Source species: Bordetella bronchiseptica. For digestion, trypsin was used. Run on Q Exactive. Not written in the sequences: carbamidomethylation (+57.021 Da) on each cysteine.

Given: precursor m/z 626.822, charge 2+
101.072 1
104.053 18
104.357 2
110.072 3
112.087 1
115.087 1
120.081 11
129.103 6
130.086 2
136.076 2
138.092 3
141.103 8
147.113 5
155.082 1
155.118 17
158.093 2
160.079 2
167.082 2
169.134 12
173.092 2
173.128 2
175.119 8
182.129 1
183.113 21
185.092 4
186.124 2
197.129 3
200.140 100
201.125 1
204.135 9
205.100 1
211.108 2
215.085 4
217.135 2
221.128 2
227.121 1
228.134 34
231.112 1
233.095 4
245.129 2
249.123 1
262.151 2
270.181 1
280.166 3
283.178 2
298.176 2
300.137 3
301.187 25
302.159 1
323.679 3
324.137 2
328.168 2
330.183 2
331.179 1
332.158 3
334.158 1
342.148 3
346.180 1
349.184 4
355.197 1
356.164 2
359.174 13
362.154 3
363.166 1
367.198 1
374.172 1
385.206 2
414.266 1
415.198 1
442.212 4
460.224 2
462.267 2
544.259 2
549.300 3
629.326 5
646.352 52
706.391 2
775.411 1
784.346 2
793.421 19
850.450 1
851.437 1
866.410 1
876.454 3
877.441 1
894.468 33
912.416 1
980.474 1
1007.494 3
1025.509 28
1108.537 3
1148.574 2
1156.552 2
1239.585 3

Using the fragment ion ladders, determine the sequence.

For the precursor at m/z 626.822 in charge state 2+, the neutral mass is 1251.629 Da.

Here is the y series, read from the C-terminus and starting from water plus a proton (19.018):
y1 175.119: +156.101 = R
y2 262.151: +87.032 = S
y3 349.184: +87.033 = S
y4 462.267: +113.083 = L/I
y5 549.300: +87.033 = S
y6 646.352: +97.052 = P
y7 793.421: +147.069 = F
y8 894.468: +101.047 = T
y9 1025.509: +131.041 = M
Difference between MH+ and the last y ion: 227.13 = a gap that could be A + R, or L/I + N, or Q + V

b series from the N-terminal end, starting value H+ (1.007):
b2 228.134: +227.127 = a gap that could be A + R, or L/I + N, or Q + V
b3 359.174: +131.040 = M
b4 460.224: +101.050 = T

The steps fix {227.127}MTFPSLSSR, where a mass stands for residues that they leave open. Any L could be I.

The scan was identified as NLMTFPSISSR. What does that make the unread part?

NL weighs 227.127, for the gap of 227.127.
Total: 1251.628 Da calculated, 1251.629 Da from the precursor.

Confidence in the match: 99%
Ion assignments: y(1)+ 175.119 | y(2)+ 262.151 | y(3)+ 349.184 | y(4)+ 462.267 | y(5)+ 549.300 | y(6)+ 646.352 | y(6)++ 323.679 | y(7)+ 793.421 | y(8)+ 894.468 | y(9)+ 1025.509 | b(2)+ 228.134 | b(3)+ 359.174 | b(4)+ 460.224 | y(1)-NH3+ 158.093 | y(3)-NH3+ 332.158 | y(6)-NH3+ 629.326 | y(7)-H2O+ 775.411 | y(8)-H2O+ 876.454 | y(8)-NH3+ 877.441 | y(9)-H2O+ 1007.494 | b(2)-NH3+ 211.108 | b(3)-NH3+ 342.148 | b(4)-H2O+ 442.212 | a(2)+ 200.140 | a(3)+ 331.179 | int(PS-H2O) 167.082 | int(SI-CO) 173.128 | int(SI-H2O) 183.113 | int(PS) 185.092 | int(SI) 201.125 | int(MT-CO) 205.100 | int(MT-H2O) 215.085 | int(FP-CO) 217.135 | int(TF-CO) 221.128 | int(TF-H2O) 231.112 | int(MT) 233.095 | int(FP) 245.129 | int(TF) 249.123 | int(PSI-H2O) 280.166 | int(PSI) 298.176 | int(LMT-H2O) 328.168 | int(LMT) 346.180 | int(PSIS) 385.206 | imm. M 104.053 | imm. R-NH3 112.087 | imm. F 120.081